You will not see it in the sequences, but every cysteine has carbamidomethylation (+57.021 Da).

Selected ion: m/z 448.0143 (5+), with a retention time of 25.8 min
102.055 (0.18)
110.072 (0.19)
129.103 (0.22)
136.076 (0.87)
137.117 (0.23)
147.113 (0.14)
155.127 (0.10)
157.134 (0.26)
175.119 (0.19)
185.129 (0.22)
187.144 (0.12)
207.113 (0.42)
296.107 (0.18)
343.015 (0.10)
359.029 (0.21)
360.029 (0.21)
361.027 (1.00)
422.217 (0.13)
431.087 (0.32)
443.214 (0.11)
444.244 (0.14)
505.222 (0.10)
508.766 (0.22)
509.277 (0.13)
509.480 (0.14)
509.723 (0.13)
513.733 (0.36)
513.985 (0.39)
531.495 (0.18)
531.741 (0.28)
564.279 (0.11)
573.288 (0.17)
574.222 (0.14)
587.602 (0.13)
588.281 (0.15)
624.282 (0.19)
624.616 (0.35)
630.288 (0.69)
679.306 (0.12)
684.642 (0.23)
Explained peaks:
175.119,y1
444.244,y7^2+
508.766,y8^2+
573.288,y9^2+
587.602,y14^3+
630.288,y15^3+
684.642,y16^3+
185.129,b2
564.279,y9-18^2+
679.306,y11-18^2+
157.134,a2
102.055,Imm-E
136.076,Imm-Y
Rank 1: IAYQRNDDDEEEAARERR
Estimated probability: 90%
Modifications: none
Elemental formula: C89H142N32O36
Calculated monoisotopic mass: 2235.0264 Da
Matched intensity: 36%
From protein: Caldesmon (CALD1, Q05682)
Protein's organism: Homo sapiens
Neutral mass: 2235.035 Da
Stretches of unproven order: I1-A2, R5-D9, E12-R17

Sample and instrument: The biological material was derived from Homo sapiens. The sample: material: prostate tissue, FFPE radical prostatectomy; extract: whole cell protein extract, FASP digest; method: super-SILAC spike-in, SAX fractionation, Q Exactive. enzyme=trypsin. Fragmentation technique: HCD.